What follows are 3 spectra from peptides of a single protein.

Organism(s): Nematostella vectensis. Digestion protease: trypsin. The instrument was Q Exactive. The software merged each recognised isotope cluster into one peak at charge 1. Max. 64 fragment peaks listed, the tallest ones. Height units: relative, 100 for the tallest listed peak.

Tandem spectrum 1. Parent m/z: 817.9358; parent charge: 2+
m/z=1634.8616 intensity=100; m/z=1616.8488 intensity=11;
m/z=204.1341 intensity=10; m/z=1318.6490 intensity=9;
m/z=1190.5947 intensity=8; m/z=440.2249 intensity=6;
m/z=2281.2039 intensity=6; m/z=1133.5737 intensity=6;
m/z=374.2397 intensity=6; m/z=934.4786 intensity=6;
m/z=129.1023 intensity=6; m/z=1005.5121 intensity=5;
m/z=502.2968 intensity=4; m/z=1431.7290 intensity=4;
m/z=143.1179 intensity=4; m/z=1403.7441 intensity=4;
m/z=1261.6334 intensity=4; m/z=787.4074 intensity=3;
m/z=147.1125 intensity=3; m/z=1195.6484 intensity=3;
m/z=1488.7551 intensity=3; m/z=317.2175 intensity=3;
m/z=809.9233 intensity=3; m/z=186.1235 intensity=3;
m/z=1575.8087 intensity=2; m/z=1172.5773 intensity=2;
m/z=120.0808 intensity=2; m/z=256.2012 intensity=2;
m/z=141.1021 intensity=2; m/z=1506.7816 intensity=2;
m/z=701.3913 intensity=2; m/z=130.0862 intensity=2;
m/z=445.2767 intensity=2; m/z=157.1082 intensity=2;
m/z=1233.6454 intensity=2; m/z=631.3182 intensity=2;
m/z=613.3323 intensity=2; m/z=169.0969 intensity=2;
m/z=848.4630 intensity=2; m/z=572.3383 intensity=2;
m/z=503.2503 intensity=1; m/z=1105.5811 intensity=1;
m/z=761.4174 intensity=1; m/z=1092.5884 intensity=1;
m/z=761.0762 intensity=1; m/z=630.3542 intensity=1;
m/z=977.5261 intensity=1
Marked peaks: 147.11 y(1) +K; 204.13 y(2) +G; 317.22 y(3) +L; 374.24 y(4) +G; 445.28 y(5) +A; 502.30 y(6) +G; 630.35 y(7) +Q; 701.39 y(8) +A; 848.46 y(9) +F; 1195.65 y(12) +FTV; 440.22 b(4); 787.41 b(7) +FTV; 934.48 b(8) +F; 1005.51 b(9) +A; 1133.57 b(10) +Q; 1190.59 b(11) +G; 1261.63 b(12) +A; 631.32 b(12)++; 1318.65 b(13) +G; 1431.73 b(14) +L; 1488.76 b(15) +G; 129.10 y(1)-H2O; 130.09 y(1)-NH3; 186.12 y(2)-H2O; 613.33 y(7)-NH3; 1172.58 b(11)-H2O; 1105.58 a(10); 1403.74 a(14); 1634.86 precursor; 120.08 immonium F
Peptide call: RPADFTVFAQGAGLGK [99%]

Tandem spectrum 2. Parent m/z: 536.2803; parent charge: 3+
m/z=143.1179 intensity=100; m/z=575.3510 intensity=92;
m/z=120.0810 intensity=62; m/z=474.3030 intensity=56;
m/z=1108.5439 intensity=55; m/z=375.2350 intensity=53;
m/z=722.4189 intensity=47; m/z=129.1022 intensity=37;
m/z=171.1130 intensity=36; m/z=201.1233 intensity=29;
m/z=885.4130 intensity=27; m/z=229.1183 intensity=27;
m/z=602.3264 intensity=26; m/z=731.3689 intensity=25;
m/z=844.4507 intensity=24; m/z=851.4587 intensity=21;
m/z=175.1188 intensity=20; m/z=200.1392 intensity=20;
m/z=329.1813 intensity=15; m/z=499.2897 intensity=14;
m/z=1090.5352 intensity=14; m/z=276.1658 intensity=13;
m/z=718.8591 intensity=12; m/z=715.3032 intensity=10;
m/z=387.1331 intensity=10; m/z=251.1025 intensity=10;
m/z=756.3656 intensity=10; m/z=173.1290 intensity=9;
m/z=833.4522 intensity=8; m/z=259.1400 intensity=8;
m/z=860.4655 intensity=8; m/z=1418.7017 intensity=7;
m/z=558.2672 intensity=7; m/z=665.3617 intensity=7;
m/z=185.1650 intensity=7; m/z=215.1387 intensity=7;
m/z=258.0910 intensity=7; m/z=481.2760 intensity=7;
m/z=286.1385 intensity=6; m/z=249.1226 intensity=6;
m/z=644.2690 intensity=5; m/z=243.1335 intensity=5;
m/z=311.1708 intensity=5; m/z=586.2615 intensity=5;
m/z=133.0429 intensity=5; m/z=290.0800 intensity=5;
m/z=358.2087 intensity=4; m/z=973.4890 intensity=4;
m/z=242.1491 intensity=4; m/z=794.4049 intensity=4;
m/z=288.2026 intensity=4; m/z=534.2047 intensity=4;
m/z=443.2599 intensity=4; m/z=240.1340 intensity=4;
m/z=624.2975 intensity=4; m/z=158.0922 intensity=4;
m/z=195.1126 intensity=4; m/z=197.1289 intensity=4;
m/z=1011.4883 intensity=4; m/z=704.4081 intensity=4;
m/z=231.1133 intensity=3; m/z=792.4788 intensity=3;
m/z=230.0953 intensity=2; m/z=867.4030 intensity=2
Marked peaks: 175.12 y(1) +R; 276.17 y(2) +T; 375.24 y(3) +V; 474.30 y(4) +V; 575.35 y(5) +T; 722.42 y(6) +F; 851.46 y(7) +E; 1011.49 y(8) +C(cam); 1108.54 y(9) +P; 718.86 y(12)++ +AKE; 171.11 b(2) +GL; 242.15 b(3) +A; 499.29 b(5) +KE; 756.37 b(7) +PC(cam); 885.41 b(8) +E; 158.09 y(1)-NH3; 259.14 y(2)-NH3; 358.21 y(3)-NH3; 704.41 y(6)-H2O; 833.45 y(7)-H2O; 1090.54 y(9)-H2O; 1418.70 y(12)-H2O; 481.28 b(5)-H2O; 867.40 b(8)-H2O; 558.27 b(10)-H2O++; 143.12 a(2); 173.13 internal-TV-CO; 200.14 internal-AK; 201.12 internal-TV; 230.10 internal-PC(cam)-CO; 231.11 internal-FT-H2O; 249.12 internal-FT; 258.09 internal-PC(cam); 290.08 internal-C(cam)E; 311.17 internal-AKE-H2O; 329.18 internal-AKE; 387.13 internal-EPC(cam); 534.20 internal-PC(cam)EF; 120.08 immonium F; 133.04 immonium C(cam)
Peptide call: GLAKEPC(cam)EFTVVTR [99%]

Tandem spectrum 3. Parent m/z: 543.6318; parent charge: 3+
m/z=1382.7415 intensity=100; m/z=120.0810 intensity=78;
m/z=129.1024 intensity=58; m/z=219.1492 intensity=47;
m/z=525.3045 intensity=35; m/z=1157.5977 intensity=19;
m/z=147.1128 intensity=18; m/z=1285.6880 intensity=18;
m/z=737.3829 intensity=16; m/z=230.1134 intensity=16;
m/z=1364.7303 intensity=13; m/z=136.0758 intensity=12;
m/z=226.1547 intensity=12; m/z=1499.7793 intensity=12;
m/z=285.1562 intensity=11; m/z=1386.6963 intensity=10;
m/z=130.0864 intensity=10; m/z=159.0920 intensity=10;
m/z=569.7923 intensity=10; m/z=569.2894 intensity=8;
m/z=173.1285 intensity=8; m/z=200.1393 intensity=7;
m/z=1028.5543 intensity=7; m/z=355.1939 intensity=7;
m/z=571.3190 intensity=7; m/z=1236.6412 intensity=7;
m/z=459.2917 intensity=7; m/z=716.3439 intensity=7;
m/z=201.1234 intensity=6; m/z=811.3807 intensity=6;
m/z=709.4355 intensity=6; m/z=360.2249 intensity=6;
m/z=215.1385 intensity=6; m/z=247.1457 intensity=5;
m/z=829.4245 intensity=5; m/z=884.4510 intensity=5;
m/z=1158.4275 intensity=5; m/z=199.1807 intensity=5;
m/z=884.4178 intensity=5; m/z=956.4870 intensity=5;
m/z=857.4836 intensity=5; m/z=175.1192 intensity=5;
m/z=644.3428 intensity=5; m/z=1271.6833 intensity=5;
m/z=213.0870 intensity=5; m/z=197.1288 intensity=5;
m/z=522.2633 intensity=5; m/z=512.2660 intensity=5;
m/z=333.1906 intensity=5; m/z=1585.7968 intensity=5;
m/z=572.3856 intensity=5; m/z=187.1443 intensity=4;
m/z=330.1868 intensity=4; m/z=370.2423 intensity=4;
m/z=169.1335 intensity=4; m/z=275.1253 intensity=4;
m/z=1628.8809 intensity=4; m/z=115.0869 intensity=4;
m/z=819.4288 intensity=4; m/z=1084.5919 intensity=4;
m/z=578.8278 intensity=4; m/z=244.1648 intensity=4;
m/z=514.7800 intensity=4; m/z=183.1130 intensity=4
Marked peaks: 147.11 y(1) +K; 360.22 y(3) +NV; 459.29 y(4) +V; 709.44 y(6) +HL; 1028.55 y(9) +FGD; 514.78 y(9)++; 1157.60 y(10) +E; 1285.69 y(11) +K; 1382.74 y(12) +P; 247.15 b(2) +FV; 129.10 y(1)-H2O; 130.09 y(1)-NH3; 1364.73 y(12)-H2O; 219.15 a(2); 1628.88 precursor; 169.13 internal-VP-CO; 197.13 internal-VP; 226.15 internal-PK; 120.08 immonium F
Peptide call: FVPKEFGDHLVNVK [99%]

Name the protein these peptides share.
Calponin-homology (CH) domain-containing protein (NEMVEDRAFT_v1g239614, A7RNL3).